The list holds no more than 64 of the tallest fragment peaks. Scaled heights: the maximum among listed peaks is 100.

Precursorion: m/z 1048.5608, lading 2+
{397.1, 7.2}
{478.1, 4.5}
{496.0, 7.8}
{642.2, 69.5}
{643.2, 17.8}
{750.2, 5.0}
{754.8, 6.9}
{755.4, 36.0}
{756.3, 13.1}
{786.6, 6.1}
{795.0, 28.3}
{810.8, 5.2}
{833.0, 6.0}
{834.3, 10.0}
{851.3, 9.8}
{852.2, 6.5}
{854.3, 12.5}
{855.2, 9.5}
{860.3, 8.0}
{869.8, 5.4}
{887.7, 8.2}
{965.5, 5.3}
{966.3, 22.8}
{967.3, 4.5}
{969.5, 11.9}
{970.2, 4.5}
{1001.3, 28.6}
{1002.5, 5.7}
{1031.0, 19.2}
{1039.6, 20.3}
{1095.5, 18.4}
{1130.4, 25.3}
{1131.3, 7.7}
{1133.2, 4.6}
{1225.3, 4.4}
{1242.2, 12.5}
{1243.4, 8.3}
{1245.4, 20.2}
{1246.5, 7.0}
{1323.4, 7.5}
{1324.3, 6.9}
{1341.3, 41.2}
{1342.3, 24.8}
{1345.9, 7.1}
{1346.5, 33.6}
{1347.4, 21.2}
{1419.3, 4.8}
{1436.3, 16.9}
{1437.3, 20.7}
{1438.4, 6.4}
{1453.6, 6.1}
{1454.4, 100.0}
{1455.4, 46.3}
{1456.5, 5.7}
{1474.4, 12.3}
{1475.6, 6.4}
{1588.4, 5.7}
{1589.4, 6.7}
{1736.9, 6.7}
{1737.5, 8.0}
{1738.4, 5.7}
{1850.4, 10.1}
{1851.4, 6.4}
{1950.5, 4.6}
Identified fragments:
* 642.2 = y6
* 755.4 = y7 +L
* 854.3 = y8 +V
* 1001.3 = y9 +F
* 1130.4 = y10 +E
* 1245.4 = y11 +D
* 1346.5 = y12 +T
* 1474.4 = y13 +K
* 795.0 = y14²⁺ +N
* 887.7 = y16²⁺ +AD
* 969.5 = y17²⁺ +Y
* 750.2 = b7
* 851.3 = b8 +T
* 966.3 = b9 +D
* 1242.2 = b11 +EF
* 1341.3 = b12 +V
* 1454.4 = b13 +L
* 1737.5 = b16 +PSV
* 833.0 = b8-H2O
* 834.3 = b8-NH3
* 1225.3 = b11-NH3
* 1323.4 = b12-H2O
* 1436.3 = b13-H2O
* 1437.3 = b13-NH3
* 1039.6 = prec-H2O²⁺
* 643.2 = y6 iso1
* 756.3 = y7 iso1
* 967.3 = b9 iso1
* 1002.5 = y9 iso1
* 1131.3 = y10 iso1
* 1243.4 = b11 iso1
* 1246.5 = y11 iso1
* 1342.3 = b12 iso1
* 1347.4 = y12 iso1
* 1438.4 = b13-NH3 iso1
* 1455.4 = b13 iso1
* 1475.6 = y13 iso1
* 1738.4 = b16 iso1
Leading candidate: ASYADNKTDEFVLPSVIVK
Match confidence: 99%
Mods: none | Calculated mass: 2095.0837 Da | Error: +11.1 ppm | Share of listed intensity explained: 80% | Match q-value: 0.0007 | Protein: 2,3-bisphosphoglycerate-independent phosphoglycerate mutase (gpmI, A0A2T5IN72) | Species: Trichococcus patagoniensis | Observed mass: 2095.107 Da

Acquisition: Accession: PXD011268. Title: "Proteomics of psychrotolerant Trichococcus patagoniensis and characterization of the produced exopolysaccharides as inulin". The biological source of the sample is Trichococcus patagoniensis. Experimental condition: strain: DSM 18806T; material: cells; treatment: growth at 0 °C; extract: French press lysate, in-gel tryptic digest; fraction: gel slice b. Proteolysis was carried out with trypsin. Fragmentation was carried out by CID, with LTQ Orbitrap as the instrument. Fragment masses are of low resolution, good to about 0.5 m/z.